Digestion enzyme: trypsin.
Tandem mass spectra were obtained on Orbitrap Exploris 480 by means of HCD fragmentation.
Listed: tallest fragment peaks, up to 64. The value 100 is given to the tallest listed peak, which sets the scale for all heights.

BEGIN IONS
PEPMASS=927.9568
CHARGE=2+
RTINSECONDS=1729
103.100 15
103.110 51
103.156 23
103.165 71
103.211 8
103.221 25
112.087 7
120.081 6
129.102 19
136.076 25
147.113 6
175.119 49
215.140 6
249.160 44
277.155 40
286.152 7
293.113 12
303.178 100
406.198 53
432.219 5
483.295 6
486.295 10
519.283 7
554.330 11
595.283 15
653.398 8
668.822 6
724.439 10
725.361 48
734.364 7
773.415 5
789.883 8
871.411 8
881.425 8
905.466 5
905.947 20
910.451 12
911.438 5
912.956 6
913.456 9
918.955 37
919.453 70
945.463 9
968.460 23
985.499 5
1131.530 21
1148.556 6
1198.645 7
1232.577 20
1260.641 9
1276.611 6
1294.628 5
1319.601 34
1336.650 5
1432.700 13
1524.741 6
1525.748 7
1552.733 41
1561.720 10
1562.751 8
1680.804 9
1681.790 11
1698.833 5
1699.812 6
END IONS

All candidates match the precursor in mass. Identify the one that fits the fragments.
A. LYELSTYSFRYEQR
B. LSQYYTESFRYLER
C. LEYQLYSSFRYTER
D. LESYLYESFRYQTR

Selected: A, LYELSTYSFRYEQR. Number of matched b and y ions: 17 for A, 3 for B, 6 for C and 4 for D.

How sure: 99%
Assigned peaks: 175.12 -> y1 | 303.18 -> y2 | 432.22 -> y3 | 595.28 -> y4 | 985.50 -> y7 | 1148.56 -> y8 | 1336.65 -> y10 | 668.82 -> y10 2+ | 725.36 -> y11 2+ | 789.88 -> y12 2+ | 871.41 -> y13 2+ | 277.16 -> b2 | 406.20 -> b3 | 519.28 -> b4 | 1260.64 -> b10 | 1552.73 -> b12 | 1680.80 -> b13 | 286.15 -> y2-NH3 | 734.36 -> y5-NH3 | 881.43 -> y6-NH3 | 968.46 -> y7-NH3 | 1131.53 -> y8-NH3 | 1232.58 -> y9-NH3 | 1319.60 -> y10-NH3 | 1432.70 -> y11-NH3 | 1561.72 -> y12-NH3 | 249.16 -> a2 | 1524.74 -> a12 | 918.96 -> p-H2O 2+ | 919.45 -> p-NH3 2+ | 293.11 -> internal-YE | 112.09 -> immonium R-NH3 | 120.08 -> immonium F | 136.08 -> immonium Y | 1525.75 -> a12 isotope